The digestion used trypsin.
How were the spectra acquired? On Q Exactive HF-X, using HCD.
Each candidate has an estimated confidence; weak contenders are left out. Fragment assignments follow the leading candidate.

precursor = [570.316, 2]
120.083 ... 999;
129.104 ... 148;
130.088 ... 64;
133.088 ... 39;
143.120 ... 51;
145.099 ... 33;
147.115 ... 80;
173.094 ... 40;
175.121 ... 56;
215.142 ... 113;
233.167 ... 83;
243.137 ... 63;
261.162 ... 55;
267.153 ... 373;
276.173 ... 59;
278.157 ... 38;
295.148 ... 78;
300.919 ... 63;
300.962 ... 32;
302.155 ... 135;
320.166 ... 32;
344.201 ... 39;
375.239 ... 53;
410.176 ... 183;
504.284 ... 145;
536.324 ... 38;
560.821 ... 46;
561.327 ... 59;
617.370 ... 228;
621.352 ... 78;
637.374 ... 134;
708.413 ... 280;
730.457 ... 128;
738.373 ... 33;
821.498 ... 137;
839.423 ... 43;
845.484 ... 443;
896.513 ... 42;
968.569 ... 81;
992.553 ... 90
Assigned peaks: 120.08 imm(F), 845.48 y7, 267.15 a2, 617.37 y5, 410.18 b3, 504.28 y4, 730.46 y6, 215.14 internal LE-CO, 992.55 y8, 295.15 b2, 243.14 internal LE, 276.17 y2, 175.12 y1, 375.24 y3
What it could be:
1. FFDLLEVTR - secure, 99%
Modifications: none
Intensity explained: 61%
Source protein: Uracil-DNA glycosylase (RAK27_17760, A0AAW9JUI1)
Organism: Carnobacterium maltaromaticum